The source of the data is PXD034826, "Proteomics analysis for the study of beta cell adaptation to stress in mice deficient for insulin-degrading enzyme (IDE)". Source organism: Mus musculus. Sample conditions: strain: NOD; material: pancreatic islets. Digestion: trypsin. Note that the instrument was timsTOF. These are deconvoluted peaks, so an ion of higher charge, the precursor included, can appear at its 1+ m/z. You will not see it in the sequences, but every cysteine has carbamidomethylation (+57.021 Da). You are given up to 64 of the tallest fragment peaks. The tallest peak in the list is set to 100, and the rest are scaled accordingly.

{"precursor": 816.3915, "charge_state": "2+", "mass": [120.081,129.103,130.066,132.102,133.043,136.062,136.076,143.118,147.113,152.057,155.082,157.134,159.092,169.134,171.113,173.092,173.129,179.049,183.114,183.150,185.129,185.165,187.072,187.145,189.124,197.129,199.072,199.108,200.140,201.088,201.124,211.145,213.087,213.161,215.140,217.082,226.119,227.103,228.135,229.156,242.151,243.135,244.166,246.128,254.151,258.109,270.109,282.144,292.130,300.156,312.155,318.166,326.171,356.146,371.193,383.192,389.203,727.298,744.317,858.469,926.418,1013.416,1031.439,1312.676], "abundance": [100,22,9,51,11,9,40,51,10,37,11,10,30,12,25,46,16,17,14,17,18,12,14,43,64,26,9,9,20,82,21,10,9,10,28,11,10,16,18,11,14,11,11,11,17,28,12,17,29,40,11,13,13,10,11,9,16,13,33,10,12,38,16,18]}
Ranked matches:
1) DTNGENIAESLVAEGL: 90%
Chemical formula: C67H110N18O29 | Calculated mass: 1630.7686 Da | Error: -0.1 ppm | Intensity explained: 27% | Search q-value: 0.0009 | Observed mass: 1630.768 Da | Termini: one end was not made by the enzyme | Stretches of unproven order: D1-T2, N3-I7, A8-S10, L11-V12
Peaks accounted for: 132.102 y1+; 189.124 y2+; 318.166 y3+; 389.203 y4+; 217.082 b2+; 744.317 b7+; 1031.439 b10+; 171.113 y2-H2O+; 300.156 y3-H2O+; 371.193 y4-H2O+; 199.072 b2-H2O+; 727.298 b7-NH3+; 1013.416 b10-H2O+; 258.109 internal AEG